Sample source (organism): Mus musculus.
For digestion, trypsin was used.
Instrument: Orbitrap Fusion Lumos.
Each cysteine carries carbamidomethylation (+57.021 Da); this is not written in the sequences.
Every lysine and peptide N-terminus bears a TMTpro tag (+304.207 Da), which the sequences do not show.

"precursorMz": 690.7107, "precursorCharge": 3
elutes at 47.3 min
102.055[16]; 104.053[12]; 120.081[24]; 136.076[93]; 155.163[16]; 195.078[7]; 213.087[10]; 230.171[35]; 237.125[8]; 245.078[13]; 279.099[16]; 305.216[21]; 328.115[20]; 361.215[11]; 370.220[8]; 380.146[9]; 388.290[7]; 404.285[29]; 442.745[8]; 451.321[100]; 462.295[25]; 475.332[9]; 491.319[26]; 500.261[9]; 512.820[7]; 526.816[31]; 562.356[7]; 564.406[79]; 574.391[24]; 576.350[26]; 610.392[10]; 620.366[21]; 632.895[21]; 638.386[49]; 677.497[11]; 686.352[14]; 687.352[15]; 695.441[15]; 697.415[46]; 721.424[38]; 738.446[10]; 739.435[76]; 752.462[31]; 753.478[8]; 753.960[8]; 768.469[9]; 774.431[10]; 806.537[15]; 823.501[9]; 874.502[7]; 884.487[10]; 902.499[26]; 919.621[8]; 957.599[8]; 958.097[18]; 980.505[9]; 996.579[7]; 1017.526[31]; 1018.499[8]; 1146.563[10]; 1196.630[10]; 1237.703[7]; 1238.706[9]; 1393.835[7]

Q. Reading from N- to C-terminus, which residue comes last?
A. Lysine (K)

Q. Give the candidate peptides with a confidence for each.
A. VSFTYDETAGMLK
ID confidence: 99%

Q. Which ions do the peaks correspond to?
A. y1 (451.32) | y2 (564.41) | y3 (695.44) | y4 (752.46) | y5 (823.50) | b1 (404.29) | b2 (491.32) | b3 (638.39) | b4 (739.44) | b5 (902.50) | b6 (1017.53) | b7 (1146.56) | b4-H2O (721.42) | b5-H2O (884.49) | a3 (610.39) | a5 (874.50) | int DE (245.08) | int YD (279.10) | int TYD (380.15) | immonium E (102.06) | immonium M (104.05) | immonium F (120.08) | immonium Y (136.08) | tag ion (305.22)

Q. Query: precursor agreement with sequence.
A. +4.9 ppm, based on a calculated m/z of 690.7073.

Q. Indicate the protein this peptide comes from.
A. Teneurin-4 (Tenm4, Q3UHK6), residues 2032 to 2044.

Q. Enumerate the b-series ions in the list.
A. b1, b2, b3, b4, b5, b6 and b7.